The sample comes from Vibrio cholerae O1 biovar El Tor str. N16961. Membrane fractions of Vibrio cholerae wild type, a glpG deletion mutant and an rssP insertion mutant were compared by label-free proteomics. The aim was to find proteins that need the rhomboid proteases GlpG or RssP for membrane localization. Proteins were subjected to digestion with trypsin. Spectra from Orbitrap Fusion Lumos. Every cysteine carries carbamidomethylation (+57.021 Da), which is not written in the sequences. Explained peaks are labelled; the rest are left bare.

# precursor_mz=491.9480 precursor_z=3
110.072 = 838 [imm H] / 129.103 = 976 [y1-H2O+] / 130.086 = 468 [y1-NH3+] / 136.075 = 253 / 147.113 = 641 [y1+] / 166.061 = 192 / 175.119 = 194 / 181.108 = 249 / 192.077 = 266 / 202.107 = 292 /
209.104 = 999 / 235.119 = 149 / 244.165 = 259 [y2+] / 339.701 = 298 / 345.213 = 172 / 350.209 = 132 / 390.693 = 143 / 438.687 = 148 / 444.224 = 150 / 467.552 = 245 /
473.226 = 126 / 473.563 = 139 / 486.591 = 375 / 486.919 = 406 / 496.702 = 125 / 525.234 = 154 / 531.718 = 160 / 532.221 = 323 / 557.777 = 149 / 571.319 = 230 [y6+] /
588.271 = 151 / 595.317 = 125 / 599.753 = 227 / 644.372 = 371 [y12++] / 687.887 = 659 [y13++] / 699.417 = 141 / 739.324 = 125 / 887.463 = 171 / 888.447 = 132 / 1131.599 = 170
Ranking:
- VSVNRPIHGAQAPK - fairly confident
Modified residues: none | Precursor error: +0.7 ppm | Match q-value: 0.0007 | From protein: Uncharacterized protein (VC_1196, Q9KSR0) | Position in protein: 213-226 | Precursor neutral mass: 1472.822 Da